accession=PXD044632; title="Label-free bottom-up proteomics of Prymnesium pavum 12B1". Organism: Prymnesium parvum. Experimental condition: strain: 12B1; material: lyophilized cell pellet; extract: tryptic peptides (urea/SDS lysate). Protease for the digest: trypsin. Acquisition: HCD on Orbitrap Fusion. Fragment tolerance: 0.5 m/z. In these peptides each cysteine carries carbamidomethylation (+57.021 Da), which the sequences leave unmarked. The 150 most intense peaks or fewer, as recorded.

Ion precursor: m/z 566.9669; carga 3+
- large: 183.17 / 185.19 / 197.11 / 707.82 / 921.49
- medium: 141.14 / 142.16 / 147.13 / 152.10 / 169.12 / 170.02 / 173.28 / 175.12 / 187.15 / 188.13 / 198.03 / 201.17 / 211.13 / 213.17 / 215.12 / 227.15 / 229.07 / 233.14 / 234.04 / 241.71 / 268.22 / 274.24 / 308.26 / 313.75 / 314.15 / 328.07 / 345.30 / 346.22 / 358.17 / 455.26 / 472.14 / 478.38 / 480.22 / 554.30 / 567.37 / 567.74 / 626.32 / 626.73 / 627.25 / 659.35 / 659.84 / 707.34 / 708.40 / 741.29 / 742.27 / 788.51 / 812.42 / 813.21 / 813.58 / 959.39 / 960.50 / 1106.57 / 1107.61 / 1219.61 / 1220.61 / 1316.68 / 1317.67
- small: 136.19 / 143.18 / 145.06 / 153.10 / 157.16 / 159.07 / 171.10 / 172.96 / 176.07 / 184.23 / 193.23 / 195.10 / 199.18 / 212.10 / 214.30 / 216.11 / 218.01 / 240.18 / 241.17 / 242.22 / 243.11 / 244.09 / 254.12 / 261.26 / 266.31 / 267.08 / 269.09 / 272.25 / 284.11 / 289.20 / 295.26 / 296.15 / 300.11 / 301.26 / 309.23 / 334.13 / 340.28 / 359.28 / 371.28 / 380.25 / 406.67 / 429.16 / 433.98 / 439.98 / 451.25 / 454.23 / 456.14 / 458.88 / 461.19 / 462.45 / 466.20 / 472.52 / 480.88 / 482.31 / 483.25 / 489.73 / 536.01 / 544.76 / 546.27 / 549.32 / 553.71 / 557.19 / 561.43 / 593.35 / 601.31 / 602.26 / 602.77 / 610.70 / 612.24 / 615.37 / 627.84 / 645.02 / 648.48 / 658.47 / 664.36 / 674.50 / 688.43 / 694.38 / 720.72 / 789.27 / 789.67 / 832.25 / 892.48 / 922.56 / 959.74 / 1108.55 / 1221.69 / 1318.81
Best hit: LTAPPLFFADGSHAVR (confidence 0.99)
Formula: C79H119N21O21 | Bonds covered: 13 of 15 | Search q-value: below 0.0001 | Protein match: SERRATE/Ars2 C-terminal domain-containing protein (AB1Y20_016619, A0AB34IB79) | Residues: 85-100 | Organism: Prymnesium parvum
What each peak is:
- y1, 175.12
- y2, 274.24
- y3, 345.30
- y3^2, 173.28
- y4, 482.31
- y6, 626.32
- y6^2, 313.75
- y7, 741.29
- y8, 812.42
- y9, 959.39
- y10, 1106.57
- y10^2, 553.71
- y11, 1219.61
- y11^2, 610.70
- y12, 1316.68
- y13^2, 707.82
- b2, 215.12
- b6, 593.35
- y1-18, 157.16
- b2-18, 197.11
- b3-18, 268.22
- a2, 187.15
- b5 or y9^2, 480.22
- y10 13C, 1107.61
- y11 13C, 1220.61